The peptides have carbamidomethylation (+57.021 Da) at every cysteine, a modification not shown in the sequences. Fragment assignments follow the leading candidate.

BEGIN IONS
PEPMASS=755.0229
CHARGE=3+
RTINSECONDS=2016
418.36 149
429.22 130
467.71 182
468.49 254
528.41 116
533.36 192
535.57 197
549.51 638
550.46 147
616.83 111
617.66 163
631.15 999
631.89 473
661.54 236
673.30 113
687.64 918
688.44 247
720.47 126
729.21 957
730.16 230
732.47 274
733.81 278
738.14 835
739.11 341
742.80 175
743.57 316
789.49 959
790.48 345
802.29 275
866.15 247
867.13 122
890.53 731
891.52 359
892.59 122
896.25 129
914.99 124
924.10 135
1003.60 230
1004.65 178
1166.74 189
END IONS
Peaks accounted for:
418.36,y4
467.71,b8++
533.36,y5
549.51,b9++
631.15,b10++
661.54,y6
687.64,b11++
720.47,y13-H2O++
729.21,y13++ or b12-H2O++
732.47,y7
738.14,b12++
789.49,y8
790.48,y8 M+1
802.29,b14++
866.15,b15++
890.53,y9
891.52,y9 M+1
896.25,y16++
1003.60,y10
1004.65,y10 M+1
1166.74,y11
Possible peptides:
1) M(+15.99)TSHPVHQYYLTGAQDGSVR - 99%
Precursor error: -0.8 ppm
Bond coverage: 10 of 19
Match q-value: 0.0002
Species: Mus musculus
Observed mass: 2262.047 Da
Residues the ladder does not order: M1-H4, P5-Q8, G17-R20

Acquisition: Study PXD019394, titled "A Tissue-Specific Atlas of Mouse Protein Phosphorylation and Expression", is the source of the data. Sample species: Mus musculus. Recorded for this sample: run type: fraction series; material: brain; extract: whole proteome, in-gel tryptic digest; fraction: 2. The digesting enzyme was trypsin. Note that the data were acquired on LTQ Orbitrap with CID fragmentation. Fragment tolerance: 0.5 m/z.